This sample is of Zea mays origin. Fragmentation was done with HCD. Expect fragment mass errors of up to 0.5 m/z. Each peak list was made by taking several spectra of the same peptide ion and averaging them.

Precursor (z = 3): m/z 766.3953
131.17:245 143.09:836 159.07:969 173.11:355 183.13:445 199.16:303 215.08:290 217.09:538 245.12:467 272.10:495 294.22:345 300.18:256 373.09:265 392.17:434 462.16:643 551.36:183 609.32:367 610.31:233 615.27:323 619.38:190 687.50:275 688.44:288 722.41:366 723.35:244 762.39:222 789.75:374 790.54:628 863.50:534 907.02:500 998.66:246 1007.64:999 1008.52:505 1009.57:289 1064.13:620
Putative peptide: VALSNSFGFGGHNSSILFAPFK, almost certain, 99%
Modified residues: none
Calculated mass: 2296.1641 Da
Explained intensity: 43%
Bonds covered: 10 of 21
Residues the ladder does not order: V1-A2, S4-N5, G8-N13, S14-I16, A19-P20, F21-K22
Marked peaks:
* 1007.64 = y19++
* 143.09 = a2
* 462.16 = y4
* 1064.13 = y20++
* 863.50 = y16++
* 907.02 = y17++
* 789.75 = y15++
* 609.32 = y5
* 722.41 = y6
* 294.22 = y2
* 1009.57 = y9
* 998.66 = y19-H2O++